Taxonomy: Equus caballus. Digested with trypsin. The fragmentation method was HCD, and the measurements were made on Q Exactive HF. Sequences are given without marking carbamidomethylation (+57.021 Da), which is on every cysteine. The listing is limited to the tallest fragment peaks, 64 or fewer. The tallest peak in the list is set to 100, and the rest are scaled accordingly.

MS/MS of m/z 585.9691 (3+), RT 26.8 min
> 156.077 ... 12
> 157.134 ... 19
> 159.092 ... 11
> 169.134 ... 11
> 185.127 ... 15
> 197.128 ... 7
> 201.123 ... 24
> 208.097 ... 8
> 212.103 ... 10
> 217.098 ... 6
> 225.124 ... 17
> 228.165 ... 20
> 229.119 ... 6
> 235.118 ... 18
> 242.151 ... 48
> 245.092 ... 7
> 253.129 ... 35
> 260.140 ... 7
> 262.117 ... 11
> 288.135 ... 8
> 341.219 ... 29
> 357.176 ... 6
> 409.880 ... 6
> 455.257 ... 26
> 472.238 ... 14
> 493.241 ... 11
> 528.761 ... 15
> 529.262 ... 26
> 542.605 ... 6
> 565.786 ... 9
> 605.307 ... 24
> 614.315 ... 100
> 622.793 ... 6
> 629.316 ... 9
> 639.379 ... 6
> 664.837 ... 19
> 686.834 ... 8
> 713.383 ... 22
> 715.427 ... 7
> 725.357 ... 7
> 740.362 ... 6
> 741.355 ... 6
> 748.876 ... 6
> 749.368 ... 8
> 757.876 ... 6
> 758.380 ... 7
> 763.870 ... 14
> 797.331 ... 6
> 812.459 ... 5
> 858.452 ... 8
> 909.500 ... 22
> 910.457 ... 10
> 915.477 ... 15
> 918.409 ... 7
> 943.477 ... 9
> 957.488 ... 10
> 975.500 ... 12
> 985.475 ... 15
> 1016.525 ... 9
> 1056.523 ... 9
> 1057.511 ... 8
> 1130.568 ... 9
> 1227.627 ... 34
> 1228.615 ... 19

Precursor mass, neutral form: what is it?
Neutral mass = 3 × (m/z − 1.00728) = 1754.885 Da.

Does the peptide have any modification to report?
No reportable modification.

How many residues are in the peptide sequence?
The peptide is 16 residues long.

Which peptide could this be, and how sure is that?
LQWTPNTGPRPGPTPH - 99%

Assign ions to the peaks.
614.315 [y12²⁺], 242.151 [b2], 253.129 [y2], 1227.627 [y12], 605.307 [y6], 664.837 [y13²⁺], 235.118 [y2-H2O], 225.124 [b2-NH3], 915.477 [y9], 156.077 [y1], 159.092 [immonium W], 212.103 [int PN], 1016.525 [y10], 1130.568 [y11], 565.786 [y11²⁺], 749.368 [y14-NH3²⁺], 858.452 [y8], 288.135 [int WT], 260.140 [int WT-CO], 758.380 [y14²⁺ iso1], 740.362 [b6], 757.876 [y14²⁺], 748.876 [y14-H2O²⁺]

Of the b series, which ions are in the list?
b2 and b6.

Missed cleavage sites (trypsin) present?
Missed cleavages: none.

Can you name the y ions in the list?
y1, y2, y6, y8, y9, y10, y11, y12, y13 and y14.